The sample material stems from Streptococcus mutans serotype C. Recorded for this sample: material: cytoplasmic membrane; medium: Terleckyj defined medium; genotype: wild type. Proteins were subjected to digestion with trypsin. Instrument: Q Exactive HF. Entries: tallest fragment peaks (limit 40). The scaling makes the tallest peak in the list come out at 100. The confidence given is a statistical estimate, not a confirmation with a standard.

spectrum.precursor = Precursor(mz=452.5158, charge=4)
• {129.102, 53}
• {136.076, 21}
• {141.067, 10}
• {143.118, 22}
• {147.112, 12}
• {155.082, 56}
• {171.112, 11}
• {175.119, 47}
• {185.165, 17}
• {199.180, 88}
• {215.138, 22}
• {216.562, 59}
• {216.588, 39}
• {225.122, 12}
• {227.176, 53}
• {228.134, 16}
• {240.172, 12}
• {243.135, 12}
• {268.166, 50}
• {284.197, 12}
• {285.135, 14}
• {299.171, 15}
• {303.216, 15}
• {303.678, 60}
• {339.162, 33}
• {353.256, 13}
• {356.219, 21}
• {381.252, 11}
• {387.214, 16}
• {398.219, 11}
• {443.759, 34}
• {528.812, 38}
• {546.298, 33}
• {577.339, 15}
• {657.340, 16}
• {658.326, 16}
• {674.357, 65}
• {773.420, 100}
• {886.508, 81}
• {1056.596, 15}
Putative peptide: LLELNAPGIIVQNEKR, 99%
Precursor error: -1.2 ppm
Residues whose order the peaks leave open: L4-A6, G8-I9, N13-E14
Labelled peaks: 143.118 is GI-28 internal; 155.082 is PG internal; 171.112 is GI internal; 175.119 is y1; 199.180 is a2; 215.138 is LE-28 internal; 225.122 is LE-18 internal; 227.176 is b2; 228.134 is LN internal; 243.135 is LE internal; 268.166 is PGI internal; 284.197 is GII internal; 299.171 is LNA internal; 303.216 is y2; 356.219 is b3; 381.252 is PGII internal; 387.214 is y6^2; 443.759 is y7^2; 528.812 is y9^2; 546.298 is y4; 577.339 is y10^2; 657.340 is y5-17; 674.357 is y5; 773.420 is y6; 886.508 is y7